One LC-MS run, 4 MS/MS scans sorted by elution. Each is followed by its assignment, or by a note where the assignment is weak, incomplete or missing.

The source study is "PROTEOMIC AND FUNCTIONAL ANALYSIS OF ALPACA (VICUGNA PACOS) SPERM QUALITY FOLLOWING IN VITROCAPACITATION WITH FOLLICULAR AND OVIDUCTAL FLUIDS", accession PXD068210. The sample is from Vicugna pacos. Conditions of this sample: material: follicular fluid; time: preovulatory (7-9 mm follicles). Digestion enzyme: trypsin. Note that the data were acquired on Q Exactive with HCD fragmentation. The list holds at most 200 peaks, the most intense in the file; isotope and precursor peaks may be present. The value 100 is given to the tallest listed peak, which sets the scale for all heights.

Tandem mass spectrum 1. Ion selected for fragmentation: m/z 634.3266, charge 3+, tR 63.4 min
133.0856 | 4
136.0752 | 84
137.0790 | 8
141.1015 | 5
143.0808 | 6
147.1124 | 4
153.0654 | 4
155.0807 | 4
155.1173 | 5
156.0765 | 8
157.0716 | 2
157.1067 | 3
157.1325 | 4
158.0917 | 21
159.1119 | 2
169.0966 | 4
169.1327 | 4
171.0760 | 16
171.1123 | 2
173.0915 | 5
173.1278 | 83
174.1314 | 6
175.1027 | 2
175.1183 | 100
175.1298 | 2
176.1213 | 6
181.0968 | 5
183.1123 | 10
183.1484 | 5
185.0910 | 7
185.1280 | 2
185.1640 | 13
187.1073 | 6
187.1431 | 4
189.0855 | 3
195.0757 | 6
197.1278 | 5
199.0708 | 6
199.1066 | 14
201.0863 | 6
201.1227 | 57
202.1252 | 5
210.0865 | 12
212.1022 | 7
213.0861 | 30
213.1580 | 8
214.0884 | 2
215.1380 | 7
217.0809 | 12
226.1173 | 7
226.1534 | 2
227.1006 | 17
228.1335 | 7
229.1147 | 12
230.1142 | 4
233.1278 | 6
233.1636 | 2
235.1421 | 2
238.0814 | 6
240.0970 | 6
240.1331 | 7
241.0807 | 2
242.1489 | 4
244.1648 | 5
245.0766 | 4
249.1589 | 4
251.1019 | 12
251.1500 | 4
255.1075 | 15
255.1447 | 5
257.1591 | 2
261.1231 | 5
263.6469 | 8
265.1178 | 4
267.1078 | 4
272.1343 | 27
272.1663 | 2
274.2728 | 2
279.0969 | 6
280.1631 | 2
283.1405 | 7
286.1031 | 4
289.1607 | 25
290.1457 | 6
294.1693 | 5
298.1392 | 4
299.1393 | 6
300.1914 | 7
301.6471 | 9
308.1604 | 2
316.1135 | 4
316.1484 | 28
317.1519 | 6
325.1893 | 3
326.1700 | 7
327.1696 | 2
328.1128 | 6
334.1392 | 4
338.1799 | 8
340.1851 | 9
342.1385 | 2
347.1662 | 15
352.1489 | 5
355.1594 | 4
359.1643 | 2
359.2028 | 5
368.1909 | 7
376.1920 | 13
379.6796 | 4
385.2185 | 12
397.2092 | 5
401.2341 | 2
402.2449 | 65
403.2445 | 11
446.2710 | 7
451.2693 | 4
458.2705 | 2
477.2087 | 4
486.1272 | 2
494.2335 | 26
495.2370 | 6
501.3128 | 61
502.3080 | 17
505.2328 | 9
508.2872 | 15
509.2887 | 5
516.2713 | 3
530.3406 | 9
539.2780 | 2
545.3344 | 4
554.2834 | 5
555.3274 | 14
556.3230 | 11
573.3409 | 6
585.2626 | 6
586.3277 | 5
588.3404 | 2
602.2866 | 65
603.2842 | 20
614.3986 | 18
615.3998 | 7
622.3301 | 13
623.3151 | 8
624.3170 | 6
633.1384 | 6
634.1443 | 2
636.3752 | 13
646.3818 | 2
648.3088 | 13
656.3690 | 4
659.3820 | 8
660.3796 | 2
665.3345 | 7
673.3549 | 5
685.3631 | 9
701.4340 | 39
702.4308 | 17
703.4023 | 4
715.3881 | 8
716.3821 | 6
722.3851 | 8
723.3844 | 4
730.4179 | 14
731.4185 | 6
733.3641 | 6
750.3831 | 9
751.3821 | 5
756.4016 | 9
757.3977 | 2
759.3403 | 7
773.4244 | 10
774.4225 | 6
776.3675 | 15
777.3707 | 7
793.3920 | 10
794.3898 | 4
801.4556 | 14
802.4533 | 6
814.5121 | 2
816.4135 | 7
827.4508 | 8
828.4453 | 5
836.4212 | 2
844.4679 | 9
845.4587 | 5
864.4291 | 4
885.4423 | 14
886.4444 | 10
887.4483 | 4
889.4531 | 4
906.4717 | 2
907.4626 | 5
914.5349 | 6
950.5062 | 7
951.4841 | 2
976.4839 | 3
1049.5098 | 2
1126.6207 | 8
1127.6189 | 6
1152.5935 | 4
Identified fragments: none made
Sequence: unassigned

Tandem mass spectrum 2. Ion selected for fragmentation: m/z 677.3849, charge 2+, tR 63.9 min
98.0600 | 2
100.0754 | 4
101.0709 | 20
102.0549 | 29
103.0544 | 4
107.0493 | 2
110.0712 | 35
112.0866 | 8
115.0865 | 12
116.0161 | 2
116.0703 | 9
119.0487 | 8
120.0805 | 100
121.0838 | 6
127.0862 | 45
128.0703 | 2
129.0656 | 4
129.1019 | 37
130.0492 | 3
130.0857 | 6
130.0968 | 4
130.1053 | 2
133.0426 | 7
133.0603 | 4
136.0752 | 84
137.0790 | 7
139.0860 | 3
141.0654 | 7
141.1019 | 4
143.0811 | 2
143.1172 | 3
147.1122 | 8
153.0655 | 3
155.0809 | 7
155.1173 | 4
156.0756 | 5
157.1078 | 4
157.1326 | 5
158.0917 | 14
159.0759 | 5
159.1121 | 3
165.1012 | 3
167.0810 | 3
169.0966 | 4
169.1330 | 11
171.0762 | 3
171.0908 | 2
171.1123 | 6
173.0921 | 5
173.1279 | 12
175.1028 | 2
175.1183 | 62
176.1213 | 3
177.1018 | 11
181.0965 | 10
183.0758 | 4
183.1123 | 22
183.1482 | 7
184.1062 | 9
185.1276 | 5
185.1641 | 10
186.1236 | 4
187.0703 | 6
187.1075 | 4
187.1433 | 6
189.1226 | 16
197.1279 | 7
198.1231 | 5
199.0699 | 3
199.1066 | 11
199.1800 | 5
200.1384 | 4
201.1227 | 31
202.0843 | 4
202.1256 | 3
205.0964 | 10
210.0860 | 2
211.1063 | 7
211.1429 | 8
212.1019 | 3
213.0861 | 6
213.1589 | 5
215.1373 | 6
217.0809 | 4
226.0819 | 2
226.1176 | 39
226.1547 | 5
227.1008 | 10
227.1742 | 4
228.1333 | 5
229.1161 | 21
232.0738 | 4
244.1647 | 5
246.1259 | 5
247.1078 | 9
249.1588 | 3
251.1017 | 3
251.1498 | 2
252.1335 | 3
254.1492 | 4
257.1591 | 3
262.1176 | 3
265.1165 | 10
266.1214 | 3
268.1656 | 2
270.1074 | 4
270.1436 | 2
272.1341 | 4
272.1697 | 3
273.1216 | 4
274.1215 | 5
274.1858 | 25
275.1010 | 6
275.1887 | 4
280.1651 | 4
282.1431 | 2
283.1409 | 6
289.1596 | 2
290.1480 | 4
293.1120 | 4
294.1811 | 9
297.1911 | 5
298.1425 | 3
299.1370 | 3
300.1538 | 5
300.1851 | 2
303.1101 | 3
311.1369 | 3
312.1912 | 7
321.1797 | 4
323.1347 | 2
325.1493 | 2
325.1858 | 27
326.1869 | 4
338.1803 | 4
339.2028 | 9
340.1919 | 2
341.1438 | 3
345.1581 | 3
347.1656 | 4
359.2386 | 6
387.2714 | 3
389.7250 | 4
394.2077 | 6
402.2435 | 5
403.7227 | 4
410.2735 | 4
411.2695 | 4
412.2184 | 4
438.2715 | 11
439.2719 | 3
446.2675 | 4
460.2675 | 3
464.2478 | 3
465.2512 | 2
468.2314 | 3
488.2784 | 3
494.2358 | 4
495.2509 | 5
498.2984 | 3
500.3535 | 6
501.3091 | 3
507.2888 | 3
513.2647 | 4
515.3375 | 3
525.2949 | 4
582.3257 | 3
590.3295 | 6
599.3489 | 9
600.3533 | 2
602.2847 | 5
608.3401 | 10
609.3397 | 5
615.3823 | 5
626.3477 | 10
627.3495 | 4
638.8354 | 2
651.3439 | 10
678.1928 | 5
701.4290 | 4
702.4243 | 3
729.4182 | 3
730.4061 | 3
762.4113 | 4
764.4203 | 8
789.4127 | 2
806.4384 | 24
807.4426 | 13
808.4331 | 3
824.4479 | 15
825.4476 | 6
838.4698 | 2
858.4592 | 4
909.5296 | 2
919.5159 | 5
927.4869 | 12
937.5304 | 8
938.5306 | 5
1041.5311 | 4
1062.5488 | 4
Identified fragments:
189.1226: y2
211.1429: b2
339.2028: b3
438.2715: b4
626.3477: b6
824.4479: b8
937.5304: b9
171.1123: y2-H2O
300.1538: y3-H2O
507.2888: b5-H2O
608.3401: b6-H2O
806.4384: b8-H2O
919.5159: b9-H2O
183.1482: a2
410.2735: a4
101.0709: Imm-Q
102.0549: Imm-E
439.2719: b4 M+1
609.3397: b6-H2O M+1
627.3495: b6 M+1
807.4426: b8-H2O M+1
825.4476: b8 M+1
938.5306: b9 M+1
Sequence: LPQVSTPTLVEVA
Confidence in the match: very likely
Chemical formula: C61H104N14O20; Theoretical neutral mass: 1352.7551 Da; Precursor mass error: +0.1 ppm; Bond coverage: 7 of 12; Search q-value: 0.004; Species: Vicugna pacos

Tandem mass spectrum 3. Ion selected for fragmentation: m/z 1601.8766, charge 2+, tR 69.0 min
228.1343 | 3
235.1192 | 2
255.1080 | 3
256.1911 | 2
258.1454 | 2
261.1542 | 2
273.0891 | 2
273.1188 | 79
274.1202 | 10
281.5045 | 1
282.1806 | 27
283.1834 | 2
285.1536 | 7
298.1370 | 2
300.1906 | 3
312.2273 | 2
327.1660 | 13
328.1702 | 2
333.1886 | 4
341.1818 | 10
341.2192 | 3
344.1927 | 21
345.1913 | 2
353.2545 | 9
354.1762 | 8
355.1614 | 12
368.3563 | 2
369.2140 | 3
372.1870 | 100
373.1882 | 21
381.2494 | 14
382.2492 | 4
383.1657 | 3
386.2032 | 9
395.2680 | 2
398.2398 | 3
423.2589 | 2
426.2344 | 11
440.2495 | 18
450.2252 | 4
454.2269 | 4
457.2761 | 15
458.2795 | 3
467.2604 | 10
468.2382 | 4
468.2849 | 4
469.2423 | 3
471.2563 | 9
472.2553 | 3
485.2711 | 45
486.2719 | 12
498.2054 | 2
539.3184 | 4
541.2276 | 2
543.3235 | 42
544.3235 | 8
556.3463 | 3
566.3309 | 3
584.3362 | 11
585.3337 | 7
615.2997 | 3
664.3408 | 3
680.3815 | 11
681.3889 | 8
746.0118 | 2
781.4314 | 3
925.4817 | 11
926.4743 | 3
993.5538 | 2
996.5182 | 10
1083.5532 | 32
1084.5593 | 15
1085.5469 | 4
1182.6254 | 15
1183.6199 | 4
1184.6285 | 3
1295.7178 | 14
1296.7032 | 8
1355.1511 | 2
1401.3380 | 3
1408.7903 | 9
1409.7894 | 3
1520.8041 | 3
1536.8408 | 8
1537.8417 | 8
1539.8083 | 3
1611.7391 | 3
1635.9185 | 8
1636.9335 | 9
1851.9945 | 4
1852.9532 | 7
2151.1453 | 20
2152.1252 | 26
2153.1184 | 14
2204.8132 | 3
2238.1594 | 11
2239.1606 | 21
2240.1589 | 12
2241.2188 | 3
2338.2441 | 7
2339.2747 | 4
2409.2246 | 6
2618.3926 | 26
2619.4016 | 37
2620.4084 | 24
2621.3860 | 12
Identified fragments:
333.1886: y3
543.3235: y5
680.3815: y6
781.4314: y7
925.4817: y9
996.5182: y10
1083.5532: y11
1182.6254: y12
1295.7178: y13
1408.7903: y14
1536.8408: y15
1635.9185: y16
1851.9945: y18
2151.1453: y21
2238.1594: y22
2618.3926: y26
273.1188: b3
372.1870: b4
485.2711: b5
584.3362: b6
255.1080: b3-H2O
354.1762: b4-H2O
355.1614: b4-NH3
467.2604: b5-H2O
468.2382: b5-NH3
566.3309: b6-H2O
344.1927: a4
457.2761: a5
556.3463: a6
228.1343: internal QV
235.1192: internal HP
258.1454: internal AVS
282.1806: internal PIA
285.1536: internal GQV
300.1906: internal LVS
312.2273: internal VIV
341.2192: internal QVI
369.2140: internal PITG
381.2494: internal VPIA
383.1657: internal GSTH
398.2398: internal GQVI
615.2997: internal PTTSEV
274.1202: b3 M+1
283.1834: internal PIA M+1
373.1882: b4 M+1
382.2492: internal VPIA M+1
458.2795: a5 M+1
486.2719: b5 M+1
544.3235: y5 M+1
681.3889: y6 M+1
1084.5593: y11 M+1
1183.6199: y12 M+1
1184.6285: y12 M+2
1409.7894: y14 M+1
1537.8417: y15 M+1
1636.9335: y16 M+1
2239.1606: y22 M+1
2240.1589: y22 M+2
2619.4016: y26 M+1
2620.4084: y26 M+2
Sequence: SGQVIVPIAVSPTTSEVQLLVSAGSTHPITGR picked at isotope +1
Confidence in the match: near certain
Chemical formula: C140H237N39O46; Theoretical neutral mass: 3200.7405 Da; Bond coverage: 19 of 31; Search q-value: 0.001; Species: Vicugna pacos

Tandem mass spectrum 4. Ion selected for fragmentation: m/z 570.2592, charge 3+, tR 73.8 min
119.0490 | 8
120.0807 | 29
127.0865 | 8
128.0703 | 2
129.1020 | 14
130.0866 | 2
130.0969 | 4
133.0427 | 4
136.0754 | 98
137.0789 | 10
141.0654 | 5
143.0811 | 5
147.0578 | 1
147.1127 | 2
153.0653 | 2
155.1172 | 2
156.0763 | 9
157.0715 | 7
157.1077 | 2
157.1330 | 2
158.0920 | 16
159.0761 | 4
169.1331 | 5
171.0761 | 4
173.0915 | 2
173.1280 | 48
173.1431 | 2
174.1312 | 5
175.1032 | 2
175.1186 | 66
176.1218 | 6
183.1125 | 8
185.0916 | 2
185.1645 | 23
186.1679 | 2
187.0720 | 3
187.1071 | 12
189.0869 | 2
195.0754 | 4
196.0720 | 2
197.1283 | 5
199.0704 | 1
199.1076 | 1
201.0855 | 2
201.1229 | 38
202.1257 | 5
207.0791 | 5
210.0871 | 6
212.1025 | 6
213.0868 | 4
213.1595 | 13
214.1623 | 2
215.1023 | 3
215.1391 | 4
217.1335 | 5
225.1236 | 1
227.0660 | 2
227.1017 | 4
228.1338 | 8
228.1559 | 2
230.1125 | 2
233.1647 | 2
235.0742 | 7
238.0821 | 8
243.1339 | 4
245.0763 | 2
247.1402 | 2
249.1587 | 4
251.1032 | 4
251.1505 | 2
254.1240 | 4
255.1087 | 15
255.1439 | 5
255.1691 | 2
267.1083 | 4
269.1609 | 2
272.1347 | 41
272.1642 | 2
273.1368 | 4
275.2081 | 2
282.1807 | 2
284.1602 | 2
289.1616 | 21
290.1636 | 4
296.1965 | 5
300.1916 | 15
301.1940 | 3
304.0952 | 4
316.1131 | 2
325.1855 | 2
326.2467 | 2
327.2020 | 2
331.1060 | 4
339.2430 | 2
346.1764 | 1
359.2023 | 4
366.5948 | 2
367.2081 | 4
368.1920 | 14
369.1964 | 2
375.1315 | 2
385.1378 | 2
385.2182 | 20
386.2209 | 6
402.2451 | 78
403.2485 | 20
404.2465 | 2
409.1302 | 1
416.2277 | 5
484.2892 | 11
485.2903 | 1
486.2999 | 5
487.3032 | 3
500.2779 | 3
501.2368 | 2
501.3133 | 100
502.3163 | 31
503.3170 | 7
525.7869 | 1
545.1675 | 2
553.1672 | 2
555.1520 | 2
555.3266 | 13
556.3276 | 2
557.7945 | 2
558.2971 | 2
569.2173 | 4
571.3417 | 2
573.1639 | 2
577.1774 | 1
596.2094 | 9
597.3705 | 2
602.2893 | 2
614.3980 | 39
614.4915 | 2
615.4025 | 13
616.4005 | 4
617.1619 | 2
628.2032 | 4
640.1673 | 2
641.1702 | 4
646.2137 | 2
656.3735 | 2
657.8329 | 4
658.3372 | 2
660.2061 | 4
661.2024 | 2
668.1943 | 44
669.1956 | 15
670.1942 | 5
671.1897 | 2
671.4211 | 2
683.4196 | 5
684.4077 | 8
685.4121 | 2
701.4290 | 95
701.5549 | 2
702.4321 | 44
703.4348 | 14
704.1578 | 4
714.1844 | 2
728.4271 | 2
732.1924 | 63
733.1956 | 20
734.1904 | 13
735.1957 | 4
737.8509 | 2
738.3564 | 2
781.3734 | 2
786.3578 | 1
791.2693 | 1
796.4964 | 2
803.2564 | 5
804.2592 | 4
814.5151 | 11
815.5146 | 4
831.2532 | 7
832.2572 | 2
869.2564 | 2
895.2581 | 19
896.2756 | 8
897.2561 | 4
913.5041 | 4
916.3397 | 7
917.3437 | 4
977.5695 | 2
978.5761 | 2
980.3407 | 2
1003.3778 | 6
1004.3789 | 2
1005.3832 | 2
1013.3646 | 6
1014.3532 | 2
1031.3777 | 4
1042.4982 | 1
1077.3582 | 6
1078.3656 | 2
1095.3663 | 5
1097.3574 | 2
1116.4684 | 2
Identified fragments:
175.1186: y1
289.1616: y2
402.2451: y3
501.3133: y4
614.3980: y5
701.4290: y6
814.5151: y7
977.5695: y8
557.7945: y9²⁺
657.8329: y11²⁺
737.8509: y12²⁺
781.3734: y13²⁺
235.0742: b2
732.1924: b6
895.2581: b7
1095.3663: b9
157.1077: y1-H2O
158.0920: y1-NH3
272.1347: y2-NH3
385.2182: y3-NH3
484.2892: y4-NH3
597.3705: y5-NH3
683.4196: y6-H2O
684.4077: y6-NH3
796.4964: y7-H2O
171.0761: b2-CH4SO
331.1060: b3-CH4SO
577.1774: b5-H2O
668.1943: b6-CH4SO
714.1844: b6-H2O
831.2532: b7-CH4SO
1031.3777: b9-CH4SO
1077.3582: b9-H2O
207.0791: a2
173.0915: internal AE-CO
173.1280: internal LS-CO
183.1125: internal LS-H2O
185.1645: internal LV-CO
201.0855: internal AE
201.1229: internal LS
213.1595: internal LV
228.1338: internal LN
282.1807: internal SLV-H2O
300.1916: internal SLV
327.2020: internal VLN
133.0427: Imm-C(cam)
136.0754: Imm-Y
137.0789: Imm-Y M+1
174.1312: internal LS-CO M+1
176.1218: y1 M+1
186.1679: internal LV-CO M+1
202.1257: internal LS M+1
214.1623: internal LV M+1
273.1368: y2-NH3 M+1
290.1636: y2 M+1
301.1940: internal SLV M+1
386.2209: y3-NH3 M+1
403.2485: y3 M+1
485.2903: y4-NH3 M+1
502.3163: y4 M+1
503.3170: y4 M+2
558.2971: y9²⁺ M+1
615.4025: y5 M+1
616.4005: y5 M+2
658.3372: y11²⁺ M+1
669.1956: b6-CH4SO M+1
670.1942: b6-CH4SO M+2
685.4121: y6-NH3 M+1
702.4321: y6 M+1
703.4348: y6 M+2
733.1956: b6 M+1
738.3564: y12²⁺ M+1
815.5146: y7 M+1
832.2572: b7-CH4SO M+1
978.5761: y8 M+1
1078.3656: b9-H2O M+1
Sequence: M(ox)SC(cam)AEDYLSLVLNR + a sodium ion in place of a proton (+21.982 Da) (site open)
Confidence in the match: very likely
Species: Vicugna pacos